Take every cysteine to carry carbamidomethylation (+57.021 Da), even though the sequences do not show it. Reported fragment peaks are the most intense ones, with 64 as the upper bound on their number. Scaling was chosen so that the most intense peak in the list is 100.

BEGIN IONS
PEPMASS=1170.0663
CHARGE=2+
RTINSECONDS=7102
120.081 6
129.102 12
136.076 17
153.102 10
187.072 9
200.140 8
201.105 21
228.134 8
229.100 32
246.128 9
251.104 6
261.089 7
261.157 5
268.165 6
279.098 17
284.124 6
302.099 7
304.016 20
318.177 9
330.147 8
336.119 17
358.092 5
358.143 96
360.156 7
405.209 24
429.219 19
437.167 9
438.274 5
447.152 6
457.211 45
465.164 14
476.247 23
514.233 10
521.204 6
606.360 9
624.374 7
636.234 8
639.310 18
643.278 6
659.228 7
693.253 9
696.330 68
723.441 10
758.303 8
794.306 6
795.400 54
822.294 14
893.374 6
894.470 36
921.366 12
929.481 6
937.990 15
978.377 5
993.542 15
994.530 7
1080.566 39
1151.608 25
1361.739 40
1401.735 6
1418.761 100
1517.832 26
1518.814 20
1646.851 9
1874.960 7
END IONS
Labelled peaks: y2 = 261.16, y3 = 318.18, y4 = 405.21, y5 = 476.25, y6 = 639.31, y7 = 696.33, y8 = 795.40, y9 = 894.47, y10 = 993.54, y11 = 1080.57, y12 = 1151.61, y14 = 1361.74, y15 = 1418.76, y16 = 1517.83, y19 = 1874.96, y19 2+ = 937.99, b2 = 279.10, b3 = 336.12, b4 = 465.16, b6 = 693.25, b7 = 822.29, b8 = 921.37, b9 = 978.38, y1-H2O = 129.10, y15-NH3 = 1401.74, y19-NH3 2+ = 929.48, b2-H2O = 261.09, b4-H2O = 447.15, a2 = 251.10, a4 = 437.17, a7 = 794.31, a8 = 893.37, int. GE = 187.07, int. PM-CO = 201.11, int. PM = 229.10, int. GPL = 268.17, int. GEP = 284.12, int. DGE = 302.10, int. EPM = 358.14, int. MEV = 360.16, int. PMEV = 457.21, int. PMEVG = 514.23, immonium Y = 136.08
Plausible peptides:
1. YDGEPMEVGPLASVVVGYASGNK (confident, 99%)
Monoisotopic mass: 2338.1151 Da
Error: +1.3 ppm
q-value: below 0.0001
Protein: Membrane-bound hydrogenase 1 large subunit (hyaB, A0AAI8QGT9)
Location: 378-400
Residues whose order the peaks leave open: Y1-D2, P5-M6, P10-L11, N22-K23

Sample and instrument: The biological source of the sample is Helicobacter cinaedi CCUG 18818 = ATCC BAA-847. Protein digestion was performed with trypsin. Data were collected on Q Exactive HF.